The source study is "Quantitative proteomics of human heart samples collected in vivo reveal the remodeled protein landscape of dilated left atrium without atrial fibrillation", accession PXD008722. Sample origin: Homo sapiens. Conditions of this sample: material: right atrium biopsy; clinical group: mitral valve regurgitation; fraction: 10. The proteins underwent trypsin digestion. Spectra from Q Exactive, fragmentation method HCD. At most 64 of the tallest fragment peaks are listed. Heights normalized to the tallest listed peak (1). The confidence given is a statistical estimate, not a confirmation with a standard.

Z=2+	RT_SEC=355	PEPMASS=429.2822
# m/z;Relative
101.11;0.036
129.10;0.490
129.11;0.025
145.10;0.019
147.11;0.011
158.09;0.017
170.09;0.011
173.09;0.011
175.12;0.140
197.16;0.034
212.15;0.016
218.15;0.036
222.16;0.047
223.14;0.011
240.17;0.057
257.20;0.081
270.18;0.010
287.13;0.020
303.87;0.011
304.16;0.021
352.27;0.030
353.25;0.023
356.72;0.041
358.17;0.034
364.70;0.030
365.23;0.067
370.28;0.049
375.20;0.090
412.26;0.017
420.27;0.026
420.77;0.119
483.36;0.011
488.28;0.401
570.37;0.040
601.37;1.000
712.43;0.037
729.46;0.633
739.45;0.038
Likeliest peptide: KKILAER [confident]
Modified residues: none; Calculated mass: 856.5494 Da; Explained intensity: 77%; Backbone bonds with an ion: 6 of 6; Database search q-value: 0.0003; Measured neutral mass: 856.550 Da; Order not fixed by the main ion series: none
Matched peaks:
m/z 175.12: y1
m/z 304.16: y2
m/z 375.20: y3
m/z 488.28: y4
m/z 601.37: y5
m/z 729.46: y6
m/z 365.23: y6^2
m/z 257.20: b2
m/z 370.28: b3
m/z 483.36: b4
m/z 158.09: y1-17
m/z 287.13: y2-17
m/z 358.17: y3-17
m/z 712.43: y6-17
m/z 356.72: y6-17^2
m/z 240.17: b2-17
m/z 352.27: b3-18
m/z 353.25: b3-17
m/z 101.11: a1
m/z 420.27: precursor-18^2
m/z 420.77: precursor-17^2